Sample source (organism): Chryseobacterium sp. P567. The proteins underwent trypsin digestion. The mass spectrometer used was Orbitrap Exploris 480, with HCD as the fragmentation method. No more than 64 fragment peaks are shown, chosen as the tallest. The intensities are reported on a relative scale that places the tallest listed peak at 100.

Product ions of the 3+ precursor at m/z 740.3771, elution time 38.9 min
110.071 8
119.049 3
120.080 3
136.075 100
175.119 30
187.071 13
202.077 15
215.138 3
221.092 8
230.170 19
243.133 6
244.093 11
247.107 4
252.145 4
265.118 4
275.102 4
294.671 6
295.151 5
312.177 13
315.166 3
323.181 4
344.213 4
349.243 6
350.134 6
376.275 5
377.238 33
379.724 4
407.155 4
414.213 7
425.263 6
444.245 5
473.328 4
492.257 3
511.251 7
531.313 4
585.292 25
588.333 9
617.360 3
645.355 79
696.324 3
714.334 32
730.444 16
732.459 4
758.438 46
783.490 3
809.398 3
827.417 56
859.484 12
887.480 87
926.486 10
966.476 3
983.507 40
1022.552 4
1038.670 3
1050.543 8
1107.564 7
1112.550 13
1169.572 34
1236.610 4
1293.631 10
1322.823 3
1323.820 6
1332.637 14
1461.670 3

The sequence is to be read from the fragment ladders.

Precursor: m/z 740.3771; charge: 3+; neutral mass: 2218.109 Da.

Reading the y ions from the C-terminus, with water plus a proton (19.018) as the start:
y1 175.119: +156.101 = R
y2 312.177: +137.058 = H
y3 425.263: +113.086 = L/I
y4 585.292: +160.029 = C(+57.02)
y5 714.334: +129.042 = E
y6 827.417: +113.083 = L/I
y7 926.486: +99.069 = V
y8 983.507: +57.021 = G
y9 1112.550: +129.043 = E
y10 1169.572: +57.022 = G
y11 1332.637: +163.065 = Y
y12 1461.670: +129.033 = E
Subtract the last y ion from the whole peptide (MH+): 757.45 = residues not identified by this step

b ladder, read from the N-terminal end, beginning with a proton (1.007):
b1 377.238: +376.231 = F with the terminal +229.16
b3 531.313: +154.075 = a gap (could be G + P, in either order)
b4 588.333: +57.020 = G
b5 645.355: +57.022 = G
b6 758.438: +113.083 = L/I
b7 887.480: +129.042 = E
b8 1050.543: +163.063 = Y
b9 1107.564: +57.021 = G
b10 1236.610: +129.046 = E
b11 1293.631: +57.021 = G

Putting the steps together: (+229.16)-F[154.075]GGLEYGEGVLEC(+57.02)LHR. This is not a full sequence. Any L could be I.

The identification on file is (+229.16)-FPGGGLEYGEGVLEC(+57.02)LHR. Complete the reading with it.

- PG: calculated 154.074, observed 154.075
Calculated mass 2218.104 Da; observed 2218.109 Da.

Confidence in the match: 99%
Assigned peaks:
- 175.119: y1+
- 312.177: y2+
- 425.263: y3+
- 585.292: y4+
- 714.334: y5+
- 827.417: y6+
- 414.213: y6++
- 926.486: y7+
- 983.507: y8+
- 492.257: y8++
- 1112.550: y9+
- 1169.572: y10+
- 1332.637: y11+
- 1461.670: y12+
- 377.238: b1+
- 531.313: b3+
- 588.333: b4+
- 645.355: b5+
- 758.438: b6+
- 887.480: b7+
- 1050.543: b8+
- 1107.564: b9+
- 1236.610: b10+
- 1293.631: b11+
- 295.151: y2-NH3+
- 696.324: y5-H2O+
- 966.476: y8-NH3+
- 349.243: a1+
- 617.360: a5+
- 730.444: a6+
- 859.484: a7+
- 1022.552: a8+
- 187.071: internal GE
- 215.138: internal LE-CO
- 221.092: internal YG
- 243.133: internal LE
- 244.093: internal GEG
- 350.134: internal EYG
- 407.155: internal YGEG
- 511.251: internal PGGGLE
- 110.071: H immonium
- 120.080: F immonium
- 136.075: Y immonium
- 230.170: whole tag